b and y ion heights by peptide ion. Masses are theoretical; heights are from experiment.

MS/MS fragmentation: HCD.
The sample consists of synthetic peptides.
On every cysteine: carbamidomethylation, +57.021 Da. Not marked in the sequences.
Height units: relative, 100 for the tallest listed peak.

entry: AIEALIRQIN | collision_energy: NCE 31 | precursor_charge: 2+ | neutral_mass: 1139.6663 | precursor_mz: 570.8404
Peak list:
133.061(64) y1
185.128(23) b2
314.171(34) b3
385.208(27) b4
530.305(28) y4
643.389(83) y5
756.473(59) y6
827.510(100) y7
END

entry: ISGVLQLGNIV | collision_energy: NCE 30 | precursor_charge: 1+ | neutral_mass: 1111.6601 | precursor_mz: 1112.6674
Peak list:
258.145(13) b3
357.213(100) b4
470.297(39) b5
598.356(97) b6
643.377(11) y6
711.440(40) b7
768.461(14) b8
882.504(42) b9
995.588(41) b10
END

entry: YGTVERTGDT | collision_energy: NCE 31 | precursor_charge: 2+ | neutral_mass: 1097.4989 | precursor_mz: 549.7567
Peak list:
120.066(21) y1
221.092(49) b2
235.092(8) y2
322.140(32) b3
389.190(9) y7^2
393.162(3) y4
404.203(3) b7^2
421.208(2) b4
439.714(6) y8^2
468.225(2) y9^2
490.228(8) b9^2
549.263(43) y5
678.305(100) y6
706.352(6) b6
777.374(64) y7
807.400(5) b7
864.421(4) b8
878.421(46) y8
935.443(72) y9
979.448(12) b9
END

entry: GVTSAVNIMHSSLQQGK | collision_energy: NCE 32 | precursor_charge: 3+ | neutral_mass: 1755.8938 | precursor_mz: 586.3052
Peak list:
147.113(36) y1
157.097(74) b2
204.134(39) y2
258.145(36) b3
332.193(29) y3
416.214(6) b5
442.733(22) y8^2
460.251(15) y4
508.253(19) y9^2
564.795(15) y10^2
573.336(8) y5
621.817(58) y11^2
660.367(27) y6
671.351(100) y12^2
706.869(86) y13^2
747.400(82) y7
750.385(90) y14^2
800.909(100) y15^2
805.901(5) b16^2
884.458(70) y8
1010.509(5) b10
1015.499(58) y9
1128.583(12) y10
1242.626(22) y11
END

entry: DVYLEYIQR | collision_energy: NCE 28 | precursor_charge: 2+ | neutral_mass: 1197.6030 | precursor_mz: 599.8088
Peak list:
175.119(12) y1
215.103(49) b2
303.178(15) y2
378.166(54) b3
411.229(3) y6^2
416.262(19) y3
491.250(9) b4
492.761(16) y7^2
579.325(55) y4
620.293(4) b5
708.367(100) y5
783.356(2) b6
821.452(64) y6
984.515(59) y7
END

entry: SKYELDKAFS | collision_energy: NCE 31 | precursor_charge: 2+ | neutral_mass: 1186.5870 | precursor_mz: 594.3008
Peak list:
106.050(27) y1
216.134(100) b2
253.118(39) y2
379.198(33) b3
452.250(18) y4
468.245(17) b8^2
508.240(13) b4
541.779(34) b9^2
550.785(25) y9^2
567.277(22) y5
621.324(14) b5
680.361(28) y6
736.351(13) b6
809.404(26) y7
864.446(13) b7
935.483(25) b8
972.467(61) y8
END

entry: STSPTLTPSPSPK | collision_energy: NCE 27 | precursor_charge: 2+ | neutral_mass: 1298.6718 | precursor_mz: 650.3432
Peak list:
189.087(6) b2
244.166(4) y2
276.119(2) b3
428.250(3) y4
464.261(2) y9^2
474.219(2) b5
512.787(100) y10^2
515.282(2) y5
556.303(41) y11^2
587.304(3) b6
612.335(43) y6
688.351(3) b7
713.383(35) y7
826.467(13) y8
927.515(10) y9
1024.567(27) y10
1111.599(10) y11
END

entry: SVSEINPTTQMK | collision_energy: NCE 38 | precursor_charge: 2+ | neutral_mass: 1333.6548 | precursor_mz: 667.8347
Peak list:
147.113(24) y1
187.108(60) b2
274.140(24) b3
278.153(8) y2
403.182(9) b4
406.212(9) y3
507.260(32) y4
608.307(15) y5
705.360(100) y6
819.403(43) y7
932.487(15) y8
1148.562(15) y10
END

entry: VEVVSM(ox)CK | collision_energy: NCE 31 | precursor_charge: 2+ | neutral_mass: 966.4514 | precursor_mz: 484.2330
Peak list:
147.113(14) y1
229.118(100) b2
307.143(17) y2
320.643(2) y5^2
328.187(15) b3
370.177(1) y6^2
427.255(1) b4
454.179(8) y3
541.211(58) y4
640.279(50) y5
739.348(73) y6
868.390(20) y7
END

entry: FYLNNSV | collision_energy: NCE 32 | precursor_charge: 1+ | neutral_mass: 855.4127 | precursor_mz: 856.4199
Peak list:
205.118(7) y2
311.139(100) b2
319.161(10) y3
424.223(14) b3
433.204(8) y4
538.266(10) b4
546.288(4) y5
652.309(4) b5
739.341(3) b6
END

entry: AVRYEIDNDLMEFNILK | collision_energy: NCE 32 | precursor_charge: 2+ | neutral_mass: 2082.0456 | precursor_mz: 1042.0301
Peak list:
147.113(47) y1
171.113(5) b2
260.197(75) y2
327.214(19) b3
373.281(25) y3
487.324(27) y4
538.754(39) b9^2
595.296(43) b10^2
619.320(27) b5
634.392(29) y5
660.816(21) b11^2
725.338(56) b12^2
732.404(21) b6
763.435(15) y6
798.872(14) b13^2
847.431(65) b7
855.893(13) b14^2
894.475(9) y7
912.435(42) b15^2
961.474(13) b8
1007.559(15) y8
1076.501(100) b9
1189.585(79) b10
1236.629(15) y10
1320.625(57) b11
1351.656(5) y11
1449.668(88) b12
1464.740(6) y12
1596.736(25) b13
1710.779(55) b14
1756.846(5) y14
1823.863(27) b15
1936.947(10) b16
END